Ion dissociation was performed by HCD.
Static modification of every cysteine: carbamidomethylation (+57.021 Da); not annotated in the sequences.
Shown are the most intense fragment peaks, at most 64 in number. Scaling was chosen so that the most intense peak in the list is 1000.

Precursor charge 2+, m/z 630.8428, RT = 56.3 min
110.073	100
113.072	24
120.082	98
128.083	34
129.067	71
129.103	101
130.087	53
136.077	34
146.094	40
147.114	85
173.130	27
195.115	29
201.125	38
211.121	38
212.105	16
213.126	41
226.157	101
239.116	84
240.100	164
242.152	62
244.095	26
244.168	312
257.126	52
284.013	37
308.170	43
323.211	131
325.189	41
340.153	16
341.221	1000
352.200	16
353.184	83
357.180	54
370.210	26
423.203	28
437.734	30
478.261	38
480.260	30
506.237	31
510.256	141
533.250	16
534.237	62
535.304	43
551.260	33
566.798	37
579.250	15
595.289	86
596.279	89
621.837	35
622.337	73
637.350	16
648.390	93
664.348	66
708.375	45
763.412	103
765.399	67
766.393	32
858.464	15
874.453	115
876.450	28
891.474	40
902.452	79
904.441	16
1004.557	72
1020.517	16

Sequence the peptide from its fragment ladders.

The precursor's neutral mass is 1259.671 Da, given m/z 630.8428 and charge 2+.

In the y series, reading runs from the C-terminus and begins at water plus a proton (19.018):
y1 147.114: +128.096 = K
y2 244.168: +97.054 = P
y3 341.221: +97.053 = P
y5 535.304: +194.083 = a gap that may be G + H (this step gives no order)
y6 648.390: +113.086 = L/I
y7 763.412: +115.022 = D
y8 891.474: +128.062 = Q
y9 1004.557: +113.083 = L/I
From the final y ion to the whole peptide (MH+): 256.12 = possibly Q + Q

b ions: N-terminus first, starting mass one proton (1.007):
b2 257.126: +256.119 = possibly Q + Q
b3 370.210: +113.084 = L/I

From these steps alone: <gap 256.119>LQDL<gap 194.083>PPK. L = Leu or Ile.

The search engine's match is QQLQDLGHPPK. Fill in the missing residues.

QQ accounts for the 256.119 gap (calc. 256.117).
GH accounts for the 194.083 gap (calc. 194.080).
Its calculated mass is 1259.662 Da, and the precursor gives 1259.671.

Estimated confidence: 0.99
Labelled peaks: 147.114 -> y1 | 244.168 -> y2 | 341.221 -> y3 | 535.304 -> y5 | 648.390 -> y6 | 763.412 -> y7 | 891.474 -> y8 | 1004.557 -> y9 | 257.126 -> b2 | 370.210 -> b3 | 129.103 -> y1-H2O | 130.087 -> y1-NH3 | 226.157 -> y2-H2O | 323.211 -> y3-H2O | 874.453 -> y8-NH3 | 437.734 -> y8-NH3²⁺ | 239.116 -> b2-H2O | 240.100 -> b2-NH3 | 352.200 -> b3-H2O | 353.184 -> b3-NH3 | 480.260 -> b4-H2O | 595.289 -> b5-H2O | 596.279 -> b5-NH3 | 708.375 -> b6-H2O | 765.399 -> b7-H2O | 902.452 -> b8-H2O | 621.837 -> precursor-H2O²⁺ | 622.337 -> precursor-NH3²⁺ | 195.115 -> internal-PP | 242.152 -> internal-QL | 244.095 -> internal-QD | 357.180 -> internal-LQD | 423.203 -> internal-DLGH | 110.073 -> imm H